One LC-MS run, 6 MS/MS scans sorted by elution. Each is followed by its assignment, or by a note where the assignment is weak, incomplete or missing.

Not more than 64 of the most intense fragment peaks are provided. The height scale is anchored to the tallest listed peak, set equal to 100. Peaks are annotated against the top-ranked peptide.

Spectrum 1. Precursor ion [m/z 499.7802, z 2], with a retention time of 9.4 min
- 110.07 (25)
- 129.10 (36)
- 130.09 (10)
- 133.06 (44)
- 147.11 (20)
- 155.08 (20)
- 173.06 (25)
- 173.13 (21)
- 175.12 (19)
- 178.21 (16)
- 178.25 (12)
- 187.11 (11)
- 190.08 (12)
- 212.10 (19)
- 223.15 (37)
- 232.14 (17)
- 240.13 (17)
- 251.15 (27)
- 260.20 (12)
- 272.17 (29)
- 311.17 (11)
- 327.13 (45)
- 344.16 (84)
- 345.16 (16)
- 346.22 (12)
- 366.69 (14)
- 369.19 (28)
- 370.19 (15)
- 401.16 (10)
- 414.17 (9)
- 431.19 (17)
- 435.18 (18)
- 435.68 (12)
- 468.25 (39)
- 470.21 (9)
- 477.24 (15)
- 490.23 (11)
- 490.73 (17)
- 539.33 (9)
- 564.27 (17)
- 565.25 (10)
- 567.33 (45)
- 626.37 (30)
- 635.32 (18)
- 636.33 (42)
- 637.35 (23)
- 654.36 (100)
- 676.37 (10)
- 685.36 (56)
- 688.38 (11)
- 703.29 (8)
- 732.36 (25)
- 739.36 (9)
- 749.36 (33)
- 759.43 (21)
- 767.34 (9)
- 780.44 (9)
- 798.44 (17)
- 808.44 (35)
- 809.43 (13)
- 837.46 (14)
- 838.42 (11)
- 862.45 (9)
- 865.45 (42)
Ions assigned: no ion series assigned
Putative IDs: unidentified

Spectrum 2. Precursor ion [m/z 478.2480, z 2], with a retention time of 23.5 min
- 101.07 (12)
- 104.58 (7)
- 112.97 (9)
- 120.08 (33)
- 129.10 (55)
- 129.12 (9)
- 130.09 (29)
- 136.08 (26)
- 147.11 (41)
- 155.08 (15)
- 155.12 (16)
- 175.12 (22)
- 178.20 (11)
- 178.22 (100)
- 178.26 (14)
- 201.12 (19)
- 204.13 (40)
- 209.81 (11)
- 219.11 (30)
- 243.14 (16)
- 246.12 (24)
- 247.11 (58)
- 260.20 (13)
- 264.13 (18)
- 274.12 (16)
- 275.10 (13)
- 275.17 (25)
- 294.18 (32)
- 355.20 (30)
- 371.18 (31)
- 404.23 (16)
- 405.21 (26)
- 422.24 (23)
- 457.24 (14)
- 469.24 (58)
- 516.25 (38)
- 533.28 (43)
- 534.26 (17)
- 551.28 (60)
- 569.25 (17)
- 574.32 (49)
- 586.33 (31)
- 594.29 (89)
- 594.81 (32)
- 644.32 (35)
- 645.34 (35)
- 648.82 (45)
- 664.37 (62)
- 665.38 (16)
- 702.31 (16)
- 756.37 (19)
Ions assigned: y(1) +K 147.11; y(2) +F 294.18; y(3) +Q 422.24; y(4) +E 551.28; y(5) +L 664.37; b(3) +QYL 405.21; b(4) +E 534.26; y(1)-H2O 129.10; y(1)-NH3 130.09; y(3)-H2O 404.23; y(4)-H2O 533.28; b(2)-H2O 274.12; b(2)-NH3 275.10; b(4)-H2O 516.25; a(1) 101.07; a(2) 264.13; prec-H2O++ 469.24; F immonium 120.08; Y immonium 136.08
Putative IDs:
1) QYLEQFK (90%)
Modifications: none; Molecular formula: C45H66N10O13; Precursor error: +0.4 ppm; Residues the ladder does not order: Q1-Y2

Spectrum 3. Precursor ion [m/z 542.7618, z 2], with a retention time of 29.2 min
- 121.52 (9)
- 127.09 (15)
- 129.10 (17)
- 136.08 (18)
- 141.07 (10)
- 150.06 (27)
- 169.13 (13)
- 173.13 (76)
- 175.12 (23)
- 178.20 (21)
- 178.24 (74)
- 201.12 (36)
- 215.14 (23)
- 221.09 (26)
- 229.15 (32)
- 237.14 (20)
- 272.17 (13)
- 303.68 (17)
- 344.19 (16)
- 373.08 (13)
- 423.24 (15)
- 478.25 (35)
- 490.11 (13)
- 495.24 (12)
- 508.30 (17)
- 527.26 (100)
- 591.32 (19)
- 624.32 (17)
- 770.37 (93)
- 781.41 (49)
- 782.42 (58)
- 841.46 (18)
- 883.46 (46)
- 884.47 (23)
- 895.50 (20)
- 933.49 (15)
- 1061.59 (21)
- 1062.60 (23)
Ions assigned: no ion series assigned
Putative IDs: no confident match

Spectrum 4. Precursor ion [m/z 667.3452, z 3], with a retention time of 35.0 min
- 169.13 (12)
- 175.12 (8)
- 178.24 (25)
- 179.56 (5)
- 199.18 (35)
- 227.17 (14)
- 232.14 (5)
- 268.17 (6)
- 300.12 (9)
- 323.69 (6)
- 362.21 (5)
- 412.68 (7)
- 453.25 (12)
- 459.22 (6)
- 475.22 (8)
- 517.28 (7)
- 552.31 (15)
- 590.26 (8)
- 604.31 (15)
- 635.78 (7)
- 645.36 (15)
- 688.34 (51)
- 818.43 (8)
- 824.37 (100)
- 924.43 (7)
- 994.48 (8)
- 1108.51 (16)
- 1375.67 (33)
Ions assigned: y(1) +R 175.12; y(4) +DNA 475.22; y(5) +D 590.26; y(7) +PH 824.37; y(7)++ 412.68; y(9) +AV 994.48; y(10) +N 1108.51; y(13) +PGI 1375.67; y(13)++ 688.34; b(2) +LL 227.17; a(2) 199.18; internal PGI 268.17; internal SDP 300.12; internal PGINA 453.25; internal PGINAV 552.31
Putative IDs:
1) LLSDPVPGINAVPHDDNAR (90%)
Modifications: none; Molecular formula: C86H138N26O29; Precursor error: +0.7 ppm; Residues the ladder does not order: S3-V6, P7-I9, A11-V12, P13-H14, D16-A18

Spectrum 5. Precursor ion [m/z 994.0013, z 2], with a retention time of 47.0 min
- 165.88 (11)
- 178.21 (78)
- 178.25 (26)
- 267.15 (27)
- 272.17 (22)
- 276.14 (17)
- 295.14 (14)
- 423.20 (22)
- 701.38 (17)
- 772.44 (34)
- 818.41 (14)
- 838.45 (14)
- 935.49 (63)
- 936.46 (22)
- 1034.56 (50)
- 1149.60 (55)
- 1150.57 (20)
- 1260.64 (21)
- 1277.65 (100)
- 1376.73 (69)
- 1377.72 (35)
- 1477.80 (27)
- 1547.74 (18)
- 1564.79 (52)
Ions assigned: y(2) +PR 272.17; y(9) 1034.56; y(10) +D 1149.60; y(11) +Q 1277.65; y(12) +V 1376.73; y(14) +ST 1564.79; b(2) +FF 295.14; b(3) +Q 423.20; y(11)-NH3 1260.64; a(2) 267.15; internal FQ 276.14
Putative IDs:
1) FFQSTVQDLYANTLSPR (90%)
Modifications: none; Molecular formula: C90H135N23O28; Precursor error: +1.7 ppm; Residues the ladder does not order: S4-T5, L9-S15, P16-R17

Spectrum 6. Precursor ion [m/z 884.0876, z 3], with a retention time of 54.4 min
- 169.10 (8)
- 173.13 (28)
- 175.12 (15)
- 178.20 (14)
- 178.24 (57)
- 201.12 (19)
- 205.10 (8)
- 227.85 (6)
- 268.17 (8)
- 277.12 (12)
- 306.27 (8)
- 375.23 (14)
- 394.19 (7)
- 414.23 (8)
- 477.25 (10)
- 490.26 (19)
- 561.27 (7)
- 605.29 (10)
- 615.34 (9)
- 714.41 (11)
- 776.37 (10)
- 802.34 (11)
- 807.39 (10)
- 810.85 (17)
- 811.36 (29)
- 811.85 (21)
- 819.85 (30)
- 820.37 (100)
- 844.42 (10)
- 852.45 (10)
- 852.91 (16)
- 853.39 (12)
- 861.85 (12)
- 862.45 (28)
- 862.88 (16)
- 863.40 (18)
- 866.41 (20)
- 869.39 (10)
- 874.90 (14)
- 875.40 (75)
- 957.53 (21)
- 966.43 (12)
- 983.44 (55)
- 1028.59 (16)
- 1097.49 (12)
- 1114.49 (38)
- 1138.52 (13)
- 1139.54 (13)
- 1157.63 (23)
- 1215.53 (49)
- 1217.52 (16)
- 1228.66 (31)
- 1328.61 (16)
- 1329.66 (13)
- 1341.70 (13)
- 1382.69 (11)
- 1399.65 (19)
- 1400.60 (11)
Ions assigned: y(1) +R 175.12; y(3) +SI 375.23; y(4) +D 490.26; y(5) +D 605.29; y(7) +NT 820.37; y(8) +Y 983.44; y(9) +M 1114.49; y(10) +T 1215.53; y(11) +L 1328.61; y(12) +A 1399.65; b(2) +TV 201.12; b(8) 866.41; b(11) +QSG 1138.52; y(8)-NH3 966.43; y(14)-H2O++ 776.37; a(2) 173.13
Putative IDs:
1) TVFEFGQGQSGIALTMYNTDDSIR (99%)
Modifications: none; Molecular formula: C115H176N30O40S; Precursor error: +1.1 ppm; Residues the ladder does not order: T1-V2, F3-G8, Q9-G11, N18-T19, S22-I23

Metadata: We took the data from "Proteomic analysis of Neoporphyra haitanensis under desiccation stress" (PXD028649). This one is from Pyropia haitanensis. The sample: material: thalli; treatment: desiccation to 5% relative water content. Digestion of the proteins employed trypsin. Instrument used: Orbitrap Fusion Lumos. Fragmentation used: HCD.